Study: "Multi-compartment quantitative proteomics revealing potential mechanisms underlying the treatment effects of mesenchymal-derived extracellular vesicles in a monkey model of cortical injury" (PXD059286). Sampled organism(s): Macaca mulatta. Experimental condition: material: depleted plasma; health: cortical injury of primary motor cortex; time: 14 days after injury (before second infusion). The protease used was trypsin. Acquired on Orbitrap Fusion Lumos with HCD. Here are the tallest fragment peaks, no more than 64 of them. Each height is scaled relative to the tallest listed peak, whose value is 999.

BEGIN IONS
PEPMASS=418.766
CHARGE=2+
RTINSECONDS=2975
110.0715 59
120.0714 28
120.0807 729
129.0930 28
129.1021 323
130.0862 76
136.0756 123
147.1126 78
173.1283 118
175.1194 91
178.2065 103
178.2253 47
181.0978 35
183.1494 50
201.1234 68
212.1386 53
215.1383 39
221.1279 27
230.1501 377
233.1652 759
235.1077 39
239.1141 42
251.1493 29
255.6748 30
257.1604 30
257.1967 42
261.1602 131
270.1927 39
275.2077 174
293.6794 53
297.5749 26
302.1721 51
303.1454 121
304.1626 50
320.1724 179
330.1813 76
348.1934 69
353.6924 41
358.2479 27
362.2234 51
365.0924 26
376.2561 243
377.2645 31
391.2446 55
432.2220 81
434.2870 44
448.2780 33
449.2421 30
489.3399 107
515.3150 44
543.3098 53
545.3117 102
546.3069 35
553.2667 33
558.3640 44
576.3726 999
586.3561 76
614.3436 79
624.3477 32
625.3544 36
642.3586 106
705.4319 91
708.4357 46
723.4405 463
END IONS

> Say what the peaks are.
120.0807	Imm-F
129.1021	y1-H2O
130.0862	y1-NH3
147.1126	y1
173.1283	internal SI-CO
201.1234	internal SI
212.1386	internal TK-H2O
215.1383	internal IT
230.1501	internal TK
233.1652	a2
235.1077	internal FS
257.1967	y2-H2O
261.1602	b2
275.2077	y2
302.1721	internal SIT
330.1813	b3-H2O
348.1934	b3
358.2479	y3-H2O
362.2234	y6 2+
376.2561	y3
449.2421	internal FSIT
489.3399	y4
558.3640	y5-H2O
576.3726	y5
705.4319	y6-H2O
723.4405	y6

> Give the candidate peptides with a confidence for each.
LFSITKK - 99%

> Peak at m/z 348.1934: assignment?
Ion: b3. m/z: 348.1934. Corresponds to the first 3 residues (LFS), charge 1+.

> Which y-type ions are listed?
y1, y2, y3, y4, y5 and y6.

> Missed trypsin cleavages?
1 missed, following K6.

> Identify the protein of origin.
Plasminogen (PLG, P12545), residues 33 to 39.